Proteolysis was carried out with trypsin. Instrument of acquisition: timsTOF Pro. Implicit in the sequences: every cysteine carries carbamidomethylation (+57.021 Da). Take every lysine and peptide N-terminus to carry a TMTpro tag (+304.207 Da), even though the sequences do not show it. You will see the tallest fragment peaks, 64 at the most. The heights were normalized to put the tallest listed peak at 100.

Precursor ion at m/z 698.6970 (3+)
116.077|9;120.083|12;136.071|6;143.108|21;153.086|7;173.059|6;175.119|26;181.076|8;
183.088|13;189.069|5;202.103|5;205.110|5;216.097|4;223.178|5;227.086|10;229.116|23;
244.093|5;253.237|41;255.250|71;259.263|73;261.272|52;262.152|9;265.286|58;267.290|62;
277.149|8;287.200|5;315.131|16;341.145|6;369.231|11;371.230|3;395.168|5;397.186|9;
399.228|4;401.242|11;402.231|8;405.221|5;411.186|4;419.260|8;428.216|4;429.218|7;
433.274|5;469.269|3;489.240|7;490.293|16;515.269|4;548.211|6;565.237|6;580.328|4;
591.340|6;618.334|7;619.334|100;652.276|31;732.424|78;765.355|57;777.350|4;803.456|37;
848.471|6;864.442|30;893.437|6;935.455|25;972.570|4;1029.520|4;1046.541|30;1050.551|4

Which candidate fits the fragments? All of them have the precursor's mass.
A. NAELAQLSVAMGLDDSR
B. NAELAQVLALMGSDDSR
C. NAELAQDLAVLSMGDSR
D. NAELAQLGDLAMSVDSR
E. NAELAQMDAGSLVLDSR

Candidate C: NAELAQDLAVLSMGDSR. Matching b and y ions: 8 for A, 7 for B, 12 for C, 8 for D and 7 for E.

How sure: very strong
Assigned peaks:
175.119	y1
262.152	y2
315.131	AQD internal
371.230	AVLS internal
419.260	b1
428.216	LAQD internal
490.293	b2
548.211	y5-NH3
565.237	y5
591.340	a3
619.334	b3
652.276	y6
732.424	b4
765.355	y7
803.456	b5
935.455	y9
1029.520	b7-NH3
1046.541	b7